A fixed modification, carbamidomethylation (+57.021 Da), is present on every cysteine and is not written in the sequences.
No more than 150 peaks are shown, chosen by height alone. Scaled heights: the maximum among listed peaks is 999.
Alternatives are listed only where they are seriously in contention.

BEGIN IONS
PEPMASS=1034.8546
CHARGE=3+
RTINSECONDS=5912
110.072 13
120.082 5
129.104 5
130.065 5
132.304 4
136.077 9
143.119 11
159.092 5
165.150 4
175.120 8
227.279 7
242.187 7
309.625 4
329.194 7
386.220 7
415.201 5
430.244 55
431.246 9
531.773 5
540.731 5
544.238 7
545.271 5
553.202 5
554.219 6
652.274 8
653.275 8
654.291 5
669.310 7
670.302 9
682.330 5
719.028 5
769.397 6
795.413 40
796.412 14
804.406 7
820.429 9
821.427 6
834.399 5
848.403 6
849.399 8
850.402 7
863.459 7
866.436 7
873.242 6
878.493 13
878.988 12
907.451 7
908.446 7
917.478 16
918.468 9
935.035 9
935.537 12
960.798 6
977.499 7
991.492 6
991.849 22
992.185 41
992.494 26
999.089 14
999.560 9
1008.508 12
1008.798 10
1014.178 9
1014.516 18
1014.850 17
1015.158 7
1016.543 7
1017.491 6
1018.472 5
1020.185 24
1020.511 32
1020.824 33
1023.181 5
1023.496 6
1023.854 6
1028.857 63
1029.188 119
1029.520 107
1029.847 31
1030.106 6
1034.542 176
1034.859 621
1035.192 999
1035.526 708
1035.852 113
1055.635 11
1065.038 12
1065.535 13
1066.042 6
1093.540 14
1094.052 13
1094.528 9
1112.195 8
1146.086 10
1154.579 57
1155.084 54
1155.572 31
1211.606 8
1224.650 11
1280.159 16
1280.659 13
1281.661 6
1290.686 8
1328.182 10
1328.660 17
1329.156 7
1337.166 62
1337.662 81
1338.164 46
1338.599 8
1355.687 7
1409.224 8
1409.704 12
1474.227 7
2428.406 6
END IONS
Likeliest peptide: EREEFLIPIYHQVAVQFADLHDTPGR plus a sodium ion in place of a proton (+21.982 Da), site not determined
Posterior probability: 0.90
Alternatives: none
Source protein: Acetyl-CoA carboxylase 1 (ACACA, Q13085)
Residues: 2170-2195
Ions assigned: [(110.072, "imm H"), (120.082, "imm F"), (136.077, "imm Y"), (175.120, "y1"), (329.194, "y3"), (415.201, "b3"), (430.244, "y4"), (431.246, "y4 iso1"), (544.238, "b4"), (545.271, "y5"), (682.330, "y6"), (769.397, "b12-H2O(2+)"), (795.413, "y7"), (796.412, "y7 iso1"), (804.406, "b6"), (863.459, "b14(2+)"), (917.478, "b7"), (991.849, "y25(3+)"), (992.185, "y25(3+) iso1"), (1014.516, "b8"), (1028.857, "prec-H2O(3+)"), (1029.188, "prec-H2O(3+) iso1"), (1029.520, "prec-H2O(3+) iso2"), (1029.847, "prec-H2O(3+) iso3"), (1034.859, "prec(3+)"), (1035.192, "prec(3+) iso1"), (1035.526, "prec(3+) iso2"), (1035.852, "prec(3+) iso3"), (1093.540, "y19(2+)"), (1146.086, "b19-NH3(2+)"), (1154.579, "b19(2+)"), (1155.084, "b19(2+) iso1"), (1280.159, "y22(2+)"), (1280.659, "y22(2+) iso1"), (1290.686, "b10"), (1328.182, "b22-H2O(2+)"), (1328.660, "b22-NH3(2+)"), (1329.156, "b22-NH3(2+) iso1"), (1337.166, "b22(2+)"), (1337.662, "b22(2+) iso1"), (1338.164, "b22(2+) iso2"), (1409.224, "y24(2+)"), (1409.704, "b11-H2O")]

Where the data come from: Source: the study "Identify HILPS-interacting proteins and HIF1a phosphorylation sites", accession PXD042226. The sample was taken from Homo sapiens. The sample: material: RNA pull-down eluate; treatment: bait: biotinylated sense HILPS RNA. Enzyme used for proteolysis: trypsin. Tandem mass spectra were obtained on Q Exactive by means of HCD fragmentation.